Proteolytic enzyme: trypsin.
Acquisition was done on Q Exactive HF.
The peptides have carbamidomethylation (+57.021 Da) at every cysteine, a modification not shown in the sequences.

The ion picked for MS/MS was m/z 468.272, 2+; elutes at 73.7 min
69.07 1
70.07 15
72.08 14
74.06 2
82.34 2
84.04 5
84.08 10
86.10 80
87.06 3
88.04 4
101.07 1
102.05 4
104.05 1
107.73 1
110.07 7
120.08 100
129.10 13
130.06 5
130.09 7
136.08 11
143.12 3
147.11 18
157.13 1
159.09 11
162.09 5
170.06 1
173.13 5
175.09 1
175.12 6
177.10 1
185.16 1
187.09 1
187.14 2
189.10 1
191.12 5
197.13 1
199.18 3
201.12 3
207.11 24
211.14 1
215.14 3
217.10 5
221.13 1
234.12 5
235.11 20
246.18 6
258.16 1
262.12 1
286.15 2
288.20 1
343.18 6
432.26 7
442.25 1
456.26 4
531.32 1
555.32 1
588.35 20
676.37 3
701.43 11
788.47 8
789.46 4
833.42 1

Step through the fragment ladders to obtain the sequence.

A neutral mass of 934.529 Da follows from the precursor at m/z 468.272 with charge 2+.

Stepping through the y ions from the C-terminus, beginning from water plus a proton (19.018):
y1 147.11: +128.09 = K
y2 246.18: +99.07 = V
y3 432.26: +186.08 = W
y4 531.32: +99.06 = V
y5 588.35: +57.03 = G
y6 701.43: +113.08 = L/I
y7 788.47: +87.04 = S
From the last y ion up to MH+: 147.07 = F

Match: FSIGVWVK, calculated mass 934.528 Da. The mass differences alone cannot distinguish L from I.

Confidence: confident
Interpreted peaks: 72.08 -> Imm-V; 84.08 -> Imm-K-NH3; 86.10 -> Imm-L/I; 120.08 -> Imm-F; 129.10 -> y1-H2O+; 130.09 -> y1-NH3+; 147.11 -> y1+; 159.09 -> Imm-W; 173.13 -> int. SI-CO; 201.12 -> int. SI; 207.11 -> a2+; 217.10 -> b2-H2O+; 235.11 -> b2+; 246.18 -> y2+; 258.16 -> int. VW-CO; 286.15 -> int. VW; 343.18 -> int. GVW; 432.26 -> y3+; 442.25 -> int. GVWV; 531.32 -> y4+; 588.35 -> y5+; 701.43 -> y6+; 788.47 -> y7+